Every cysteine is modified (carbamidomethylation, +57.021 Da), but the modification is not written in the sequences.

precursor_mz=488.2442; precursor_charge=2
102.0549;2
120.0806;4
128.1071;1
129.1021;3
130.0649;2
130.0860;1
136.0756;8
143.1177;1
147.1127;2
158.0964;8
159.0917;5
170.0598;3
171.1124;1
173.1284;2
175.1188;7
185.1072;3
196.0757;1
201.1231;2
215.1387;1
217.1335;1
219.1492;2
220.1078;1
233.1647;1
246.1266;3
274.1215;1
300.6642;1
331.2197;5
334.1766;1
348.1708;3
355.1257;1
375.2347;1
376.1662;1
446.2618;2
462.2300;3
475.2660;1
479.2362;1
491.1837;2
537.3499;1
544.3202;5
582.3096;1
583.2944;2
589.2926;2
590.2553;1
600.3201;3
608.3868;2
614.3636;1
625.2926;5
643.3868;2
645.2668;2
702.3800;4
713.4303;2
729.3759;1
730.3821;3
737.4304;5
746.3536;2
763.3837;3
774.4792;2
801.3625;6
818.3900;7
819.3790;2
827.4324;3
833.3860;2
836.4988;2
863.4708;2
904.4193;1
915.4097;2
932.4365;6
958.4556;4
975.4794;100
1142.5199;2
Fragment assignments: y1 (175.1188) | y2 (331.2197) | y5 (600.3201) | y5++ (300.6642) | y6 (763.3837) | b2 (376.1662) | b5 (645.2668) | b6 (801.3625) | y5-H2O (582.3096) | y5-NH3 (583.2944) | y6-NH3 (746.3536) | a1 (185.1072) | a2 (348.1708) | precursor-H2O++ (479.2362) | precursor (975.4794) | imm. Y (136.0756) | imm. W (159.0917)
Putative peptide: (+26.02)-WYGPDRR
Probability: 90%
Modified residues: an acetaldehyde adduct on the N-terminus | Mass error: +1.6 ppm | Intensity explained: 56% | Neutral mass: 974.474 Da | Order not fixed by the main ion series: G3-D5

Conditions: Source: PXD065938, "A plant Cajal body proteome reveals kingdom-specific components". Source organism: Nicotiana benthamiana. Proteolysis was carried out with trypsin. Where isotope peaks gave a fragment's charge, it was converted to its singly charged m/z.